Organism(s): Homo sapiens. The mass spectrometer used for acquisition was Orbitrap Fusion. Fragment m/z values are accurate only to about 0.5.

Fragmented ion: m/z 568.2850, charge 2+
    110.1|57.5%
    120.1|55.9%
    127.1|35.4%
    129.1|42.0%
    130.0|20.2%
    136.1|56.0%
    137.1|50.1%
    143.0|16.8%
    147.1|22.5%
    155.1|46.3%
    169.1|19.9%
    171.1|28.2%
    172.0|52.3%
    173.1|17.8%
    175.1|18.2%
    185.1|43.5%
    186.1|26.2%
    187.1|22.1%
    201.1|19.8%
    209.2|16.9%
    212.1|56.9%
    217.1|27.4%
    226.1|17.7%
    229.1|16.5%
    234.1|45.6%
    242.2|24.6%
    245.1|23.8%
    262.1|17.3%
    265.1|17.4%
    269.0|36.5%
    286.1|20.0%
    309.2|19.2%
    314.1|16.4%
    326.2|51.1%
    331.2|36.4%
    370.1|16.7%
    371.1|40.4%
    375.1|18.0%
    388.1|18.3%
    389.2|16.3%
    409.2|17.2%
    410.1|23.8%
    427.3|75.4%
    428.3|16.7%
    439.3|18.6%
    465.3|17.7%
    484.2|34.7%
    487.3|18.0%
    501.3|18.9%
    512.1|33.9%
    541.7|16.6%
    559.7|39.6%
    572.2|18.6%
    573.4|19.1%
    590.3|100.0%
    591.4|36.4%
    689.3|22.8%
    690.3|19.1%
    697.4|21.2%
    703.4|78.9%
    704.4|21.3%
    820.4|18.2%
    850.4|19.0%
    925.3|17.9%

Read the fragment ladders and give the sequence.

Charge 2+ and m/z 568.2850 put the neutral mass of the precursor at 1134.555 Da.

Starting from water plus a proton (19.018), the y series reads from the C-terminus:
y ion 155.1: +136.1 = a gap (residues unknown)
y ion 212.1: +57.0 = G
y ion 326.2: +114.1 = N
y ion 427.3: +101.1 = T
y ion 590.3: +163.0 = Y
y ion 703.4: +113.1 = L/I
y ion 850.4: +147.0 = F
From the final y ion to the whole peptide (MH+): 285.2 = a gap (could be E + R, or V + W, in either order)

b series, N-terminal end first, starting from the mass of a proton (1.007):
b2 172.0: +171.0 = a gap (could be G + N, in either order)
b3 286.1: +114.1 = N

Result: <171.0>NFLYTNG<136.1>, incomplete where a mass is shown. Leu and Ile weigh the same, so both are written L.

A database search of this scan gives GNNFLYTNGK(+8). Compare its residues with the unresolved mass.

- GN: calculated 171.064, observed 171.0
- K(+8): calculated 136.109, observed 136.1
Total: 1134.555 Da calculated, 1134.555 Da from the precursor.

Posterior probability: 99%
Ions assigned:
155.1	y1+
212.1	y2+
326.2	y3+
427.3	y4+
590.3	y5+
703.4	y6+
850.4	y7+
172.0	b2+
286.1	b3+
309.2	y3-NH3+
409.2	y4-H2O+
410.1	y4-NH3+
269.0	b3-NH3+
120.1	immonium F
136.1	immonium Y
428.3	y4+ iso1
591.4	y5+ iso1
704.4	y6+ iso1